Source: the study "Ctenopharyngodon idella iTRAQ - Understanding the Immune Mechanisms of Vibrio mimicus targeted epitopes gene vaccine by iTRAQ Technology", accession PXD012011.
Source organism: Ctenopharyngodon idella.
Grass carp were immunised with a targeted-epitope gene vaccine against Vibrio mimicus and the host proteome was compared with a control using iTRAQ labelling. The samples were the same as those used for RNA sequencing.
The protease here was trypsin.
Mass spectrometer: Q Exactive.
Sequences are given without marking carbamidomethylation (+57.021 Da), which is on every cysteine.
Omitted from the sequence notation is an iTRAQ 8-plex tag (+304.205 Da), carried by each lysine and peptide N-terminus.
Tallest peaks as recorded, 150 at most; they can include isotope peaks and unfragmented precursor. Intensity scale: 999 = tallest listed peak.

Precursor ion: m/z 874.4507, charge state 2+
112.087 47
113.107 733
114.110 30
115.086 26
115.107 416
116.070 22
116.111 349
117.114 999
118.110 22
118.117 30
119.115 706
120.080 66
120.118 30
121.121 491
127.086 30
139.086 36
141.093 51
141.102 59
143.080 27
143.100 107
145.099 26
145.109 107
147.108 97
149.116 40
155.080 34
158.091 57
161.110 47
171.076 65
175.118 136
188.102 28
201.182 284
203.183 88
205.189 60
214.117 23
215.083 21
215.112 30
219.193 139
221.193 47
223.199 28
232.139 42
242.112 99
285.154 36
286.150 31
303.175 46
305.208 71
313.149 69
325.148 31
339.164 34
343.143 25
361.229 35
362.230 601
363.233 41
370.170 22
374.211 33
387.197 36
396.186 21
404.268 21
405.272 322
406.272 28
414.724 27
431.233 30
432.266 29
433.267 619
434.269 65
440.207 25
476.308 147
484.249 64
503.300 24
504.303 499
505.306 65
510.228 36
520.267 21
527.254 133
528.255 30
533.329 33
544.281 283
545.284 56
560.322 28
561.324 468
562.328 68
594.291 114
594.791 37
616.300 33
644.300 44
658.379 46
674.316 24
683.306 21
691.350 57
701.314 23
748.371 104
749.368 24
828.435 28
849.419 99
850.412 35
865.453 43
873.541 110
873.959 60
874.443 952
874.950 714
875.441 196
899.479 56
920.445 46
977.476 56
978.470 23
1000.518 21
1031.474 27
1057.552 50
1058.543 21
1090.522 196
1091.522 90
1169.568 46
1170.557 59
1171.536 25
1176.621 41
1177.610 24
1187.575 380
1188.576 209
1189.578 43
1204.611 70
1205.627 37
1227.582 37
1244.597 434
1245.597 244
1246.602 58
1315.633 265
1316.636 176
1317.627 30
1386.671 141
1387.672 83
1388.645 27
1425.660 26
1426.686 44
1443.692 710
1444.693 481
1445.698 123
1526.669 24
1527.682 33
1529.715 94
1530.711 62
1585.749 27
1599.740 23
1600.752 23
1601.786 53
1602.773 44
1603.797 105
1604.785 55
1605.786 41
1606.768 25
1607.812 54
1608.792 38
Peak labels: y1 +R (175.118), y2 +G (232.139), y3 +A (303.175), y4 +A (374.211), y5 +G (431.233), y6 +P[+15.9949] (544.281), y7 +F (691.350), y8 +G (748.371), y9 +T (849.419), y10 +A (920.445), y11 +G (977.476), y12 +P[+15.9949] (1090.522), y13 +P (1187.575), y13++ (594.291), y14 +G (1244.597), y15 +A (1315.633), y16 +A (1386.671), b1 +G (362.230), b2 +A (433.267), b3 +A (504.303), b4 +G (561.324), b5 +P (658.379), b7 +P[+15.9949]G (828.435), b8 +A (899.479), b9 +T (1000.518), b10 +G (1057.552), b11 +F (1204.611), y1-NH3 (158.091), y2-NH3 (215.112), y3-NH3 (286.150), y6-NH3 (527.254), y7-NH3 (674.316), y13-H2O (1169.568), y13-NH3 (1170.557), y14-NH3 (1227.582), a2 (405.272), a3 (476.308), a4 (533.329), a11 (1176.621), precursor-H2O++ (865.453), int(AA-CO) (115.086), int(GP-CO) (127.086), int(AA) (143.080), int(GP) (155.080), int(P[+15.9949]G) (171.076), int(P[+15.9949]GA) (242.112), int(P[+15.9949]GAA) (313.149), int(GPP[+15.9949]G) (325.148), int(AGPP[+15.9949]) (339.164), int(P[+15.9949]GAAG) (370.170), immonium R-NH3 (112.087), reporter (113.107), reporter (114.110), reporter (115.107), reporter (116.111), reporter (117.114), reporter (118.110), reporter (118.117), reporter (119.115), reporter (120.118), reporter (121.121), b1 isotope (363.233), a2 isotope (406.272), b2 isotope (434.269), b3 isotope (505.306), y6-NH3 isotope (528.255), y6 isotope (545.284), b4 isotope (562.328), y13++ isotope (594.791), y8 isotope (749.368), y12 isotope (1091.522), y13 isotope (1188.576), y13 2nd isotope (1189.578), y14 isotope (1245.597), y14 2nd isotope (1246.602), y15 isotope (1316.636), y16 isotope (1387.672)
Likeliest peptide: GAAGPP[+15.9949]GATGFP[+15.9949]GAAGR
Reliability: 0.90
Explained intensity: 64%
Protein: Collagen type I alpha 1 (COLlA1, E2GK07)
Location: 851-867
Organism: Ctenopharyngodon idella
Neutral mass: 1746.887 Da
Order taken from the database: none